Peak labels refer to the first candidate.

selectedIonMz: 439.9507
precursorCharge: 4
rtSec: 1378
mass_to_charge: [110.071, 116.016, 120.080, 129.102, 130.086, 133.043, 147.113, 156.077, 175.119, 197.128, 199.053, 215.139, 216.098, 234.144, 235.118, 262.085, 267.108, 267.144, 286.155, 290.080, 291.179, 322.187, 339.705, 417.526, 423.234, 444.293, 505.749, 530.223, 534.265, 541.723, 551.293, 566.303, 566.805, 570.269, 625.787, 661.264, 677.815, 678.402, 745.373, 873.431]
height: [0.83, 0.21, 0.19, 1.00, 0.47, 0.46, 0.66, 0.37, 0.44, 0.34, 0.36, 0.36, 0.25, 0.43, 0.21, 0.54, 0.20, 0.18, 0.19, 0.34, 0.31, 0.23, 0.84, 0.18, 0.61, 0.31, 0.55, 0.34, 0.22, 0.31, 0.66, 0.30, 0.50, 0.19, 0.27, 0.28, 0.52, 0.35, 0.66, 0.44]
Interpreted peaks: 110.071 imm H, 745.373 y6+, 551.293 y4+, 423.234 y3+, 505.749 y8++, 262.085 a2+, 677.815 y11++, 133.043 a1+, 873.431 y7+, 175.119 y1+, 290.080 b2+, 625.787 y10-NH3++, 216.098 internal-SQ, 322.187 y2+, 534.265 y4-NH3+, 267.108 internal-EH, 570.269 y9++, 120.080 imm F, 267.144 y4-H2O++
Match: C(+57.02)ELSQEHQGHQTFR, very strong
Monoisotopic mass: 1755.7747 Da | Error: -0.6 ppm | Intensity explained: 48% | From protein: E3 ubiquitin-protein ligase TRIM22 (TRIM22, Q8IYM9) | Position in protein: 119-132 | Residues the ladder does not order: C1-E2, S4-Q5, G9-H10

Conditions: Taxon: Homo sapiens. The sample: clinical group: histologically normal; time: adult; material: B cells; extract: basic reversed-phase peptide fractionation; method: basic reversed-phase fractionation, LTQ Orbitrap Elite; fraction: 19. These are HCD spectra.